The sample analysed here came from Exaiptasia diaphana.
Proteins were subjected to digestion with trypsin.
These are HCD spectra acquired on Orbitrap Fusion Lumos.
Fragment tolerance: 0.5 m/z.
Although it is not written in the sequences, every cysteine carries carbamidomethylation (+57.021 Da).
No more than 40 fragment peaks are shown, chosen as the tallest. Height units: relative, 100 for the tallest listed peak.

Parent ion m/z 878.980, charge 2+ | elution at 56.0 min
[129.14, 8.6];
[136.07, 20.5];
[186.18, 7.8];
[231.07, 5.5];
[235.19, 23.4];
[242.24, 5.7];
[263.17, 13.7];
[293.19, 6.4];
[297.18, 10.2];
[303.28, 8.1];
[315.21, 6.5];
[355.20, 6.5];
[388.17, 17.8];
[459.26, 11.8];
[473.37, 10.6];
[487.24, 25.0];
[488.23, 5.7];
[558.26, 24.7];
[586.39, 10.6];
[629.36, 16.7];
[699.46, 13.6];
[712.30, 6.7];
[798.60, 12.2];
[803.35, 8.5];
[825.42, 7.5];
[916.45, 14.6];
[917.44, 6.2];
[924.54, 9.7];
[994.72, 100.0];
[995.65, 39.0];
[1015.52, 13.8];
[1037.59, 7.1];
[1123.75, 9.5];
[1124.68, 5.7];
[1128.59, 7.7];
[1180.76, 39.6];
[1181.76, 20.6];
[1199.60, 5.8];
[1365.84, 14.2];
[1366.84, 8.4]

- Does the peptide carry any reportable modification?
  Nope.

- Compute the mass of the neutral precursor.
  With 1.00728 as the proton mass, (m/z − 1.00728) × 2 = 1755.945 Da.

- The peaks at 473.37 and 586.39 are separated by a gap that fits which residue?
  It works out to 113.02, which fits leucine or isoleucine (L/I) (residue mass 113.08).

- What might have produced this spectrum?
  1) VYEGQGEPVVIIAVAGR - secure, 99%

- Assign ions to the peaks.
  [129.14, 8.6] unassigned;
[136.07, 20.5] imm Y;
[186.18, 7.8] unassigned;
[231.07, 5.5] unassigned;
[235.19, 23.4] a2;
[242.24, 5.7] unassigned;
[263.17, 13.7] b2;
[293.19, 6.4] unassigned;
[297.18, 10.2] unassigned;
[303.28, 8.1] y3;
[315.21, 6.5] unassigned;
[355.20, 6.5] unassigned;
[388.17, 17.8] unassigned;
[459.26, 11.8] unassigned;
[473.37, 10.6] y5;
[487.24, 25.0] unassigned;
[488.23, 5.7] unassigned;
[558.26, 24.7] unassigned;
[586.39, 10.6] y6;
[629.36, 16.7] unassigned;
[699.46, 13.6] y7;
[712.30, 6.7] unassigned;
[798.60, 12.2] y8;
[803.35, 8.5] unassigned;
[825.42, 7.5] unassigned;
[916.45, 14.6] unassigned;
[917.44, 6.2] unassigned;
[924.54, 9.7] unassigned;
[994.72, 100.0] y10;
[995.65, 39.0] y10 iso1;
[1015.52, 13.8] unassigned;
[1037.59, 7.1] unassigned;
[1123.75, 9.5] y11;
[1124.68, 5.7] y11 iso1;
[1128.59, 7.7] unassigned;
[1180.76, 39.6] y12;
[1181.76, 20.6] y12 iso1;
[1199.60, 5.8] unassigned;
[1365.84, 14.2] y14;
[1366.84, 8.4] y14 iso1

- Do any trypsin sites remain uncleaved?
  No, none.

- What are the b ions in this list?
  b2.

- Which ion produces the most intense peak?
  The ion y10 gives the peak at m/z 994.72; it corresponds to the last 10 residues (PVVIIAVAGR), charge 1+.